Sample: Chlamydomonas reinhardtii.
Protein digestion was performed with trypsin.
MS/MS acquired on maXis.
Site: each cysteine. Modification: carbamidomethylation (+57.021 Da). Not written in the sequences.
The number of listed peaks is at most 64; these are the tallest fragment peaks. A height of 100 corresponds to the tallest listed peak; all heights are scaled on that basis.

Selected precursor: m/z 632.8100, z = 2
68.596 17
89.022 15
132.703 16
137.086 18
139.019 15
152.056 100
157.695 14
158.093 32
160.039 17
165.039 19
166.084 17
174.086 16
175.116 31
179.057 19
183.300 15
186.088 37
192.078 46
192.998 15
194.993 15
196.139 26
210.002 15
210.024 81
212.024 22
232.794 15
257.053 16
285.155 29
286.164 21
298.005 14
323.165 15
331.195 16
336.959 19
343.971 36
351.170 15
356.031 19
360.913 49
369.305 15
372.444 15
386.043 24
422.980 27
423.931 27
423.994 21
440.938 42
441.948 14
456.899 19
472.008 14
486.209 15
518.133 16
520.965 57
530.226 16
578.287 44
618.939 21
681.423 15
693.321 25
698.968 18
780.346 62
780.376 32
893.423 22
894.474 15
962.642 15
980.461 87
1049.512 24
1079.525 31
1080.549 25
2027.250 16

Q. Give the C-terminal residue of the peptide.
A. Arginine, i.e. R.

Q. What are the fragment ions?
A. y1 +R at 175.116, y6 at 578.287, y7 +D at 693.321, y8 +S at 780.346, y9 +L at 893.423, y10 +S at 980.461, y11 +V at 1079.525, b2 +NA at 186.088, b3 +V at 285.155, a2 at 158.093

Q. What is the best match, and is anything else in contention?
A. NAVSLSDTSASGR (high)